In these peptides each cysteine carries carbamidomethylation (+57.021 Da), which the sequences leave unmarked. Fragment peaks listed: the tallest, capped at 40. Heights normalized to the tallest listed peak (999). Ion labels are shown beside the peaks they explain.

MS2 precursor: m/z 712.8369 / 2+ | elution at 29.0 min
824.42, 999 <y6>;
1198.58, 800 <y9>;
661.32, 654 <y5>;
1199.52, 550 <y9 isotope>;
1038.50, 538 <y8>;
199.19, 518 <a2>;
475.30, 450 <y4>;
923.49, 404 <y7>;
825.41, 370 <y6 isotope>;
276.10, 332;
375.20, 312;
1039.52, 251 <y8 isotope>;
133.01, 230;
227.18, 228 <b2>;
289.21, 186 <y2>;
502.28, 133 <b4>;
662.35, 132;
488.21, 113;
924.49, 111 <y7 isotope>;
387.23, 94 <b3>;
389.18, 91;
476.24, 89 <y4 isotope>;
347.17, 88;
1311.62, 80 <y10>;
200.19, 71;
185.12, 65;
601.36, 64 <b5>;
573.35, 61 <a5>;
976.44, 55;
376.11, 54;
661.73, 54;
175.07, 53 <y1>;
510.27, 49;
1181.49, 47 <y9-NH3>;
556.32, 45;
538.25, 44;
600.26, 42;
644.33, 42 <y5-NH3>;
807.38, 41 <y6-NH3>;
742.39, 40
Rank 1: LLCDVYWGENR
Confidence in the match: 99%
Mods: only the fixed ones
Molecular formula: C63H93N17O19S
Calculated mass: 1423.6554 Da
Precursor mass error: +2.7 ppm
Share of listed intensity explained: 79%
Backbone bonds with an ion: 9 of 10
Protein: Glutamine synthetase (Nmar_1790, A9A3Y6)
Protein's organism: Nitrosopumilus maritimus
Residues the ladder does not order: G8-E9

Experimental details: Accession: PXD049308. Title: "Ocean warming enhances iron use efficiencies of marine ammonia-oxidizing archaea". The material is from Nitrosopumilus maritimus SCM1. Conditions of this sample: strain: SCM1; material: whole cells; medium: trace metal clean medium with 1 mM ammonia. Proteins were subjected to digestion with trypsin. Instrument: Orbitrap Fusion. Expect fragment mass errors of up to 0.5 m/z.